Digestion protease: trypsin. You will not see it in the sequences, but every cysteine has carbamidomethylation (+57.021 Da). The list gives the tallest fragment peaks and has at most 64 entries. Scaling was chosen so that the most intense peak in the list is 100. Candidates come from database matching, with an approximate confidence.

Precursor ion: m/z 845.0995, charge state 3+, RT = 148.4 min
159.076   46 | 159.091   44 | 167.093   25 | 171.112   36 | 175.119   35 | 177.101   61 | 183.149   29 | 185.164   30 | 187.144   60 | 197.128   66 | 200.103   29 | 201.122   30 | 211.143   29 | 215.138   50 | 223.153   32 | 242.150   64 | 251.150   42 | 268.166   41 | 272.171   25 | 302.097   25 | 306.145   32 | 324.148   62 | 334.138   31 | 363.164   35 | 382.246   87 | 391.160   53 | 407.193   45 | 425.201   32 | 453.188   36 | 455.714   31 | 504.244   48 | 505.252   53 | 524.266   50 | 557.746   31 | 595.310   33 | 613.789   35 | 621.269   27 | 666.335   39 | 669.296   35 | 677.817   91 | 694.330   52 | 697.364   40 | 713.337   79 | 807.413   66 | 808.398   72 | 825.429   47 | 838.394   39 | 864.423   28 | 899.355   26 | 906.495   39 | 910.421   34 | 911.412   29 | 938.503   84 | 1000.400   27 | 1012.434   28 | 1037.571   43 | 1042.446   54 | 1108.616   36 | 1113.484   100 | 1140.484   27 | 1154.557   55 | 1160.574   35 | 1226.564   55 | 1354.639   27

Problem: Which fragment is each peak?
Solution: y(3) +HIL (382.246) | y(5) +EW (697.364) | y(6) +Q (825.429) | y(7) +L (938.503) | y(8) +V (1037.571) | y(9) +A (1108.616) | b(2) +LT (215.138) | b(8) (911.412) | b(9) +M (1042.446) | b(10) +A (1113.484) | b(11) +L (1226.564) | b(11) 2+ (613.789) | b(12) +Q (1354.639) | b(12) 2+ (677.817) | b(13) 2+ +A (713.337) | y(6)-H2O (807.413) | y(6)-NH3 (808.398) | b(2)-H2O (197.128) | b(3)-H2O (268.166) | b(12)-NH3 2+ (669.296) | a(2) (187.144) | int AV (171.112) | int QA (200.103) | int HI-CO (223.153) | int LQ (242.150) | int HI (251.150) | int EWH (453.188) | W immonium (159.091)

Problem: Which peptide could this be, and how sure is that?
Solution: LTAEETEHMALQAAVLQEWHIL
Assignment confidence: 99%

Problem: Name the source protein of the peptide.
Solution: Protein TPLATE (TPLATE, F4J8D3), residues 1145 to 1166; it is shared, with other genes numbering 1.

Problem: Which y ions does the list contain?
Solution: y3, y5, y6, y7, y8 and y9.

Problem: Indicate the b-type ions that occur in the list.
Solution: b2, b8, b9, b10, b11, b12 and b13.

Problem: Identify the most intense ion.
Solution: At m/z 1113.484: b(10), corresponding to the first 10 residues (LTAEETEHMA), charge 1+.